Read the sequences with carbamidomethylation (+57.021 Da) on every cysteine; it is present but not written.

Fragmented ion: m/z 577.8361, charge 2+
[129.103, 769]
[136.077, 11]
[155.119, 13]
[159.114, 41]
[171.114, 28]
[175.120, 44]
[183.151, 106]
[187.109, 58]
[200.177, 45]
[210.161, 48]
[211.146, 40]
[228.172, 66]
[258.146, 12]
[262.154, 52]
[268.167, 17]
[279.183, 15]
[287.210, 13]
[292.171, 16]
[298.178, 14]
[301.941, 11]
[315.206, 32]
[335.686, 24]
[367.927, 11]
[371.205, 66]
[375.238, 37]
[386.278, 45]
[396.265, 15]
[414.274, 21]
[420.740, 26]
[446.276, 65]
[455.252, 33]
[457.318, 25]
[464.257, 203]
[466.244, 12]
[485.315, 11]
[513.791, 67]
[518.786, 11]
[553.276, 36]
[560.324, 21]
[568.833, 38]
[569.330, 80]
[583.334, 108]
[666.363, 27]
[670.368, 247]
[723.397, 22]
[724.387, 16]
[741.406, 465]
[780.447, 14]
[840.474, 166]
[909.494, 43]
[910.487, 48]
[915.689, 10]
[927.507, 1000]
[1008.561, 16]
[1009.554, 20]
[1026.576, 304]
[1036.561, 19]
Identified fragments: 927.507: y9 | 741.406: y7 | 1026.576: y10 | 670.368: y6 | 464.257: y9^2 | 840.474: y8 | 583.334: y5 | 569.330: precursor-17^2 | 513.791: y10^2 | 228.172: b2 | 371.205: y7^2 | 446.276: y4 | 187.109: internal VS | 262.154: y2 | 910.487: y9-17 | 210.161: b2-18 | 386.278: a4 | 200.177: a2 | 175.120: y1 | 909.494: y9-18 | 159.114: internal VS-28 | 211.146: b2-17 | 568.833: precursor-18^2 | 375.238: y3 | 455.252: y9-18^2 | 315.206: b3 | 171.114: internal VA | 420.740: y8^2 | 457.318: a5 | 335.686: y6^2 | 723.397: y7-18 | 414.274: b4 | 1009.554: y10-17 | 1008.561: y10-18 | 292.171: y5^2 | 396.265: b4-18 | 780.447: b8 | 298.178: b3-17 | 287.210: a3 | 258.146: internal SVA | 485.315: b5
Potential peptides:
1) KVSVASHAISR (0.99)
PTMs: none
Elemental formula: C49H87N17O15
Theoretical neutral mass: 1153.6568 Da
Error: +0.8 ppm
Backbone bonds with an ion: 10 of 10
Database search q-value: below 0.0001
Protein match: Ankyrin repeat domain-containing protein 17 isoform X1 (LOC113496677, A0A7E5VUF2)
Location: 1912-1922
Taxon: Trichoplusia ni

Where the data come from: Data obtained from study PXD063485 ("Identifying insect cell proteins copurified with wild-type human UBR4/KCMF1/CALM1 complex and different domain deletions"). The sample derives from Trichoplusia ni. Conditions of this sample: strain: High Five cells; material: purified recombinant human UBR4/KCMF1/CALM1 complex with copurified insect proteins; extract: HisTrap affinity and size-exclusion purification. The protease used was trypsin. Fragmentation was carried out by HCD, with Orbitrap Exploris 480 as the instrument.